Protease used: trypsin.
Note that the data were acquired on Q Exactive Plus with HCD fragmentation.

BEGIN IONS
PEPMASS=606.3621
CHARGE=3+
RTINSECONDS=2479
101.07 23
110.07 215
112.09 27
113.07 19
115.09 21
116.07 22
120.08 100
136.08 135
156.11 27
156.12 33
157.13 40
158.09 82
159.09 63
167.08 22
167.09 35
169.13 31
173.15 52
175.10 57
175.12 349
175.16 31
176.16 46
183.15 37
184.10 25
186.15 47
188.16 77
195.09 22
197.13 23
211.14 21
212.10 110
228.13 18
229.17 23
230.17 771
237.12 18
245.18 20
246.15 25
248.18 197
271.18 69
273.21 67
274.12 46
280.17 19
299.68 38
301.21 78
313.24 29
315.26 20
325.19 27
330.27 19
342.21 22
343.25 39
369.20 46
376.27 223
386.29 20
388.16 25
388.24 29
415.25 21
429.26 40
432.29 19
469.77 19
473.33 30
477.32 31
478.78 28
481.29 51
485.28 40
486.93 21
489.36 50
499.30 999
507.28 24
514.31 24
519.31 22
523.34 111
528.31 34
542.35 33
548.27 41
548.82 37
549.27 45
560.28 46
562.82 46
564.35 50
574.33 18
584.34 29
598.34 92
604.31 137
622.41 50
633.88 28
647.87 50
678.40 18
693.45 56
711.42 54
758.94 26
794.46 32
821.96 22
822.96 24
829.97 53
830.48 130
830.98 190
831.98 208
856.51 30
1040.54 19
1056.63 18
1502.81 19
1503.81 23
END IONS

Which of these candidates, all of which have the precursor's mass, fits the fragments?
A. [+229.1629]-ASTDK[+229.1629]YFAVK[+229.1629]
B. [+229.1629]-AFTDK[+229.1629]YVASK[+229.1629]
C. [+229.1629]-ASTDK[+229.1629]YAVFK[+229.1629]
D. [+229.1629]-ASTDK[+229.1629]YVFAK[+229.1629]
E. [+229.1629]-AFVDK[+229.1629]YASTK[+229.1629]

C
Matching b and y ions: 9 for A, 3 for B, 13 for C, 9 for D and 5 for E.

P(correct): 0.99
Ions assigned: 120.08 = imm. F, 136.08 = imm. Y, 230.17 = cleaved tag, 273.21 = a1, 301.21 = b1, 376.27 = y1, 388.24 = b2, 481.29 = b5 2+, 523.34 = y2, 562.82 = b6 2+, 598.34 = b7 2+, 604.31 = b4, 622.41 = y3, 647.87 = b8 2+, 693.45 = y4, 758.94 = y9 2+, 856.51 = y5